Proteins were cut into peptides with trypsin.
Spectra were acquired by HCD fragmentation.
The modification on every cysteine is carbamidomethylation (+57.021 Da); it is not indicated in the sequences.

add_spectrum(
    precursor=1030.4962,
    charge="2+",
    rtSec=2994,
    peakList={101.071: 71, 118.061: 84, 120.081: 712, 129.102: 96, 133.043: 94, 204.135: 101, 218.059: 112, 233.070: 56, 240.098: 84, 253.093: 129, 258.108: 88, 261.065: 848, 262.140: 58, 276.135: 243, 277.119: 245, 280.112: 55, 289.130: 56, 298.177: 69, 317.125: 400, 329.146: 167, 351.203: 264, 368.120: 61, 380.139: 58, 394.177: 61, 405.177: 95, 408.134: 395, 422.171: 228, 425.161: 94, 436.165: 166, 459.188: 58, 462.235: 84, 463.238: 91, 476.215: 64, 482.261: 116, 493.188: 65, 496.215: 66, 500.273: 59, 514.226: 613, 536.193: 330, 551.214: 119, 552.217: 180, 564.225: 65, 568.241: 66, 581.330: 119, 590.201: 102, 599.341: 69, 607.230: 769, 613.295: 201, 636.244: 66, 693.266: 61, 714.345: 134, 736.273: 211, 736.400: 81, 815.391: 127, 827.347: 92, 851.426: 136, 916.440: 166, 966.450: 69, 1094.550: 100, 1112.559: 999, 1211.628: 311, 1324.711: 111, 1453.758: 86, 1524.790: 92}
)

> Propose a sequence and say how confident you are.
[+43.0058]-GCFQAEIVPVTTTVHDDK
Reliability: 0.99

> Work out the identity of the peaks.
y_10: 1112.559
b_2: 261.065
b_5: 607.230
imm. F: 120.081
y_4: 514.226
b_3: 408.134
b_4: 536.193
y_11: 1211.628
int FQ: 276.135
b_6: 736.273
y_5: 613.295
int QAE: 329.146
int CFQ: 436.165
y_8: 916.440
y_6: 714.345
int HD: 253.093
y_7: 815.391
y_12: 1324.711
b_5-NH3: 590.201
y_10-H2O: 1094.550
y_1-H2O: 129.102
imm. C(cam): 133.043
y_14: 1524.790
y_13: 1453.758
imm. Q: 101.071
int PVTTTV: 599.341
int PVT: 298.177
y_4-H2O: 496.215
int FQAE: 476.215
int HDD: 368.120
int PVTTT: 500.273
a_3: 380.139
y_2: 262.140
a_2: 233.070

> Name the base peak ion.
m/z 1112.559 is labelled y_10, which refers to the last 10 residues (PVTTTVHDDK), charge 1+.